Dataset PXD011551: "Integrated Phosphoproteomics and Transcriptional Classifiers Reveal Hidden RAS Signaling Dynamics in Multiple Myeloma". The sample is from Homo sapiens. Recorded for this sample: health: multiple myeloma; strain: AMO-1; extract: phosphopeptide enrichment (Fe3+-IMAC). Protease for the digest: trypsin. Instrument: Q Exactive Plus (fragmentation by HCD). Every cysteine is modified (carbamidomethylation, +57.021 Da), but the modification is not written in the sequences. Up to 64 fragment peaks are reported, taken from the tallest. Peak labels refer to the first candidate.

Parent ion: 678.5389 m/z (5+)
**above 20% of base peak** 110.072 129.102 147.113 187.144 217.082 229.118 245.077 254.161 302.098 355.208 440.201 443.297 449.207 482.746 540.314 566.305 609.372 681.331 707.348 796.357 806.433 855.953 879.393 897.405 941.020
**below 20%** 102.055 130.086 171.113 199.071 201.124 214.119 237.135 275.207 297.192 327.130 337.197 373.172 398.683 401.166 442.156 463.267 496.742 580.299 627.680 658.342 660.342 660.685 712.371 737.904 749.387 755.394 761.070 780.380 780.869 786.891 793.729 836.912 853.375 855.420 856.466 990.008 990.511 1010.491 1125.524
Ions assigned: 147.113 y1, 275.207 y2, 443.297 y4, 707.348 y6, 786.891 y14^2+, 855.420 y15^2+, 990.008 y18^2+, 660.342 y18^3+, 712.371 y20^3+, 793.729 y22^3+, 254.161 b2, 355.208 b3, 566.305 b5, 681.331 b6, 796.357 b7, 398.683 b7^2+, 897.405 b8, 449.207 b8^2+, 1010.491 b9, 1125.524 b10, 129.102 y1-18, 130.086 y1-17, 609.372 y6-98, 737.904 y14-98^2+, 806.433 y15-98^2+, 941.020 y18-98^2+, 237.135 b2-17, 337.197 b3-18, 879.393 b8-18, 440.201 b8-18^2+, 496.742 b9-18^2+, 171.113 int. GL, 199.071 int. DT-18, 201.124 int. LD-28, 214.119 int. GVG, 217.082 int. DT, 229.118 int. LD, 245.077 int. DE, 297.192 int. PAK, 302.098 int. DEG, 327.130 int. PND, 401.166 int. DEGV, 442.156 int. PNDD, 102.055 Imm-E, 110.072 Imm-H, 990.511 y18^2+ 13C
Top candidate: RPTPNDDTLDEGVGLVHSNIATEHIPS[Phospho]PAKK, almost certain, 99%
Precursor mass error: +3.6 ppm
Intensity explained: 84%
Bonds covered: 16 of 30
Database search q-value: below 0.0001
Protein's organism: Homo sapiens
Residues the ladder does not order: R1-P2, P4-N5, G12-V13, G14-V16, S18-I25, P26-S27, P28-A29